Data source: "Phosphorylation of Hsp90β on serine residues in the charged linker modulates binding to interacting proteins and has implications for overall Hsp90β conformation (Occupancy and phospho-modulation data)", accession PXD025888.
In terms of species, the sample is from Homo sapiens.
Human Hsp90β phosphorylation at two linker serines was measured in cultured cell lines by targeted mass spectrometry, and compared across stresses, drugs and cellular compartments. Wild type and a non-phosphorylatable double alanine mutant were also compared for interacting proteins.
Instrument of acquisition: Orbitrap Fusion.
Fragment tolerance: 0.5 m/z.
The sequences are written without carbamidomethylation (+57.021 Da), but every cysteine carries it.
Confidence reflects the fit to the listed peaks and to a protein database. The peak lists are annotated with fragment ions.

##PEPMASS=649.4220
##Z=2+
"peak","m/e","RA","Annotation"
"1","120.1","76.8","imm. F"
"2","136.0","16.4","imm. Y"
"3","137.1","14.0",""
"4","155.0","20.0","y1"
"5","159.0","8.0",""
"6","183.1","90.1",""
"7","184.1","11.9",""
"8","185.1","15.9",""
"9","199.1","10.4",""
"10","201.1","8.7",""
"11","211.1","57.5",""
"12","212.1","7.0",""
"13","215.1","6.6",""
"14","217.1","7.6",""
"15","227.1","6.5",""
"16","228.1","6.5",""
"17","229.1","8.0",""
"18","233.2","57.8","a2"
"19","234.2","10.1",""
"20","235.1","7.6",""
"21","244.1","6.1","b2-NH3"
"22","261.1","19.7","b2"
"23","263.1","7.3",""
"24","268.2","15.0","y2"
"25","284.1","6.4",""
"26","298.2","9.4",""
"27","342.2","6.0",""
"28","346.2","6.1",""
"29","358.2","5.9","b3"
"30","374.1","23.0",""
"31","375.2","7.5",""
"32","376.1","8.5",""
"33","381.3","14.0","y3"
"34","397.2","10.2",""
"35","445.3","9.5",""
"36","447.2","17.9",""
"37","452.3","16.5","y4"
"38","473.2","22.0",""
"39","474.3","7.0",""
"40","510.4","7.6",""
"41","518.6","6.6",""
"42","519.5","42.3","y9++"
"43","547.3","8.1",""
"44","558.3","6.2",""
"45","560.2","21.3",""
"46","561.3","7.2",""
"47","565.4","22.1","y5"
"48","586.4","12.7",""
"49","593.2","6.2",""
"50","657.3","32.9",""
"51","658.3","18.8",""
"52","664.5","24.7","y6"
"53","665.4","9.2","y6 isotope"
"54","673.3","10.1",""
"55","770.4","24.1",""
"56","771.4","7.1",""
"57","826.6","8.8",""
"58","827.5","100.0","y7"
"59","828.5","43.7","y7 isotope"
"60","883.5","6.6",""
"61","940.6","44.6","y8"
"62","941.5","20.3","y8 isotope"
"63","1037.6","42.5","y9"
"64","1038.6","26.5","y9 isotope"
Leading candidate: LFPLYVLALLK[+8.0142]
ID confidence: 99%
PTMs: a heavy SILAC label on K11; Molecular formula: C61[13C]6H108N10[15N]2O13; Calculated monoisotopic mass: 1296.8301 Da; Precursor error: -0.5 ppm; Bonds covered: 9 of 10; Protein match: Protein transport protein Sec24B (SEC24B, O95487); Location: 1073-1083; Observed mass: 1296.829 Da; Residues whose order the peaks leave open: L1-F2